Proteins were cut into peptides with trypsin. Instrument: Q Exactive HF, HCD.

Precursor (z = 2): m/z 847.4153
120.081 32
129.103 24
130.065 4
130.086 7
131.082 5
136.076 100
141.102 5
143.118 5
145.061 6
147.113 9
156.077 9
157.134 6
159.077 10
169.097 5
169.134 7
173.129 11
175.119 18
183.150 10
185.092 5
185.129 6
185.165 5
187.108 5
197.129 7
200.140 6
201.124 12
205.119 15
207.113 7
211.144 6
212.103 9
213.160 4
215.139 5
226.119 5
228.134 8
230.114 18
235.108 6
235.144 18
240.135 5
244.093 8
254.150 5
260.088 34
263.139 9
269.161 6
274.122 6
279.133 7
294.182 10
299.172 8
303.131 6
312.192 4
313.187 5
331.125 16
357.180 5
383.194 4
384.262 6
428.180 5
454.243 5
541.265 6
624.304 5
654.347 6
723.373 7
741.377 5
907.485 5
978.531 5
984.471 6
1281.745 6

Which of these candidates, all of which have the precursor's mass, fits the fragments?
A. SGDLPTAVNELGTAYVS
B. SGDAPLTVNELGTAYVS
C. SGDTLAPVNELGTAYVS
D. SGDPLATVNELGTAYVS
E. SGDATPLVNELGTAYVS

B fits best.

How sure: 0.99
Peak annotations: {"136.076": "immonium Y", "260.088": "b3+", "230.114": "int GTA", "331.125": "b4+", "205.119": "y2+", "294.182": "int PLT-H2O", "212.103": "int GTA-H2O", "244.093": "int GDA", "723.373": "b8-H2O+", "303.131": "a4+", "984.471": "b10+", "145.061": "b2+", "654.347": "int PLTVNE", "541.265": "b6+", "624.304": "b7-H2O+", "428.180": "b5+", "187.108": "y2-H2O+", "741.377": "b8+", "357.180": "int NEL", "312.192": "int PLT"}